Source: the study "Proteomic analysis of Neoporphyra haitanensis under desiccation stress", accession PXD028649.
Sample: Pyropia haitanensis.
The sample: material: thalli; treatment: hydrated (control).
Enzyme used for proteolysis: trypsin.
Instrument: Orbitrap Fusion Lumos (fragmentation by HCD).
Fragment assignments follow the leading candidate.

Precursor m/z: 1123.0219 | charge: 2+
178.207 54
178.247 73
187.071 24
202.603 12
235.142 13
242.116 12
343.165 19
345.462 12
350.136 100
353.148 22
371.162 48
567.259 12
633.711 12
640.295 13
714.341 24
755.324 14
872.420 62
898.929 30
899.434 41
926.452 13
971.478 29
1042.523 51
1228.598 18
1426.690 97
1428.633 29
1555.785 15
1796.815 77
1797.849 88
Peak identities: 350.136 (b3), 1426.690 (y14), 1796.815 (y18), 872.420 (y8), 1042.523 (y10), 899.434 (y18^2+i), 898.929 (y18^2), 971.478 (y9), 714.341 (y6), 187.071 (b2), 1228.598 (y12), 242.116 (internal PGS)
Potential peptides:
* GEYVPGSEPTADAVGTFEAGYK (confidence 90%)
PTMs: none; Precursor error: +3.1 ppm; Matched intensity: 56%; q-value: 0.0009; Neutral mass: 2244.029 Da; Residues whose order the peaks leave open: G1-E2, P5-E8, P9-T10, A11-D12, G15-T16, F17-K22